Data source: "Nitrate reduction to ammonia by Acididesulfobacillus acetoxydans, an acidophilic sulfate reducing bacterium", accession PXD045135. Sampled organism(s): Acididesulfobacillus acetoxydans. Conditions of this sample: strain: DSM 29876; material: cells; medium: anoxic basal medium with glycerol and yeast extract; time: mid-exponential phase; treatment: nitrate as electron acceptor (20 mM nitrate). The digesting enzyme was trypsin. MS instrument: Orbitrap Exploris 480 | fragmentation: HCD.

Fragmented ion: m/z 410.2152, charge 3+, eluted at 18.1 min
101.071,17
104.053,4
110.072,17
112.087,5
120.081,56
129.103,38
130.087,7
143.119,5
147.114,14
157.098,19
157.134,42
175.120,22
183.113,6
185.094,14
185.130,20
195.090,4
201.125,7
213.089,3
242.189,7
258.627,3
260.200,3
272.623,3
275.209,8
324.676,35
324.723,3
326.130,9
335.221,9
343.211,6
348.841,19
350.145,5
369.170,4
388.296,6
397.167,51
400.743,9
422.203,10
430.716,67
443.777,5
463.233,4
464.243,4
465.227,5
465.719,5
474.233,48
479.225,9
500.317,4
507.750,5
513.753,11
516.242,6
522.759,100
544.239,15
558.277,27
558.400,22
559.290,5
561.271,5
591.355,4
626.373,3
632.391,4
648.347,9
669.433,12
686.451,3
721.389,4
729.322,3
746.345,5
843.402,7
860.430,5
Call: IAPSPDWMRR, probability 99%
Modifications: none
Elemental formula: C54H85N17O14S
Bond coverage: 6 of 9
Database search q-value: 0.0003
Measured neutral mass: 1227.624 Da
Fragment annotation: 104.053 [imm M], 112.087 [imm R-17], 157.098 [internal PS-28], 157.134 [a2], 175.120 [y1], 185.094 [internal PS], 185.130 [b2], 213.089 [internal PD], 324.676 [y4(2+)], 348.841 [y8(3+)], 422.203 [y6-17(2+)], 430.716 [y6(2+)], 465.227 [y7-18(2+)], 465.719 [y7-17(2+)], 474.233 [y7(2+)], 513.753 [y8-18(2+)], 522.759 [y8(2+)], 558.277 [y9(2+)], 648.347 [y4], 746.345 [y5-17], 843.402 [y6-17], 860.430 [y6]